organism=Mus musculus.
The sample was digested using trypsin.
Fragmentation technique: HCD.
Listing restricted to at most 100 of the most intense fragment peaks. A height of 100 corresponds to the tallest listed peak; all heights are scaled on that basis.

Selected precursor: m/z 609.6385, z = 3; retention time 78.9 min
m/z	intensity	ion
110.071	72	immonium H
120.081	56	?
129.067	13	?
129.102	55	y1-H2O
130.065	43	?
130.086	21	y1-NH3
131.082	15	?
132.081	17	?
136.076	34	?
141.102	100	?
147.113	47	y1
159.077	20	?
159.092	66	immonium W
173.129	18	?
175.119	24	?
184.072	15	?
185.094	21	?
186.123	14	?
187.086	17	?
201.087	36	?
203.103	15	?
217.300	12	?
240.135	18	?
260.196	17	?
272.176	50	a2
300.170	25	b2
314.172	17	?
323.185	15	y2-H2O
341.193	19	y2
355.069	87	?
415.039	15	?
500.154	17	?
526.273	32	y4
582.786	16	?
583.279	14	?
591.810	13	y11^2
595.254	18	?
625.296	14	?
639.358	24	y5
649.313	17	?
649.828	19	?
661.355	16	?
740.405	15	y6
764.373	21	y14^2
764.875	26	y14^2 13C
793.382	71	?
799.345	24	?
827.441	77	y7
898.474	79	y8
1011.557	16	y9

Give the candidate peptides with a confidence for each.
IWTEDGNLASTLGQH[Carbamidomethyl]K, fairly confident

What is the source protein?
F-box-like/WD repeat-containing protein TBL1X (Tbl1x, Q9QXE7), residues 264 to 279.

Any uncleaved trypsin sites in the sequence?
No.

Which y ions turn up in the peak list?
y1, y2, y4, y5, y6, y7, y8, y9, y11 and y14.

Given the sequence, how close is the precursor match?
The calculated value is m/z 609.6392, and the resulting error is -1.2 ppm.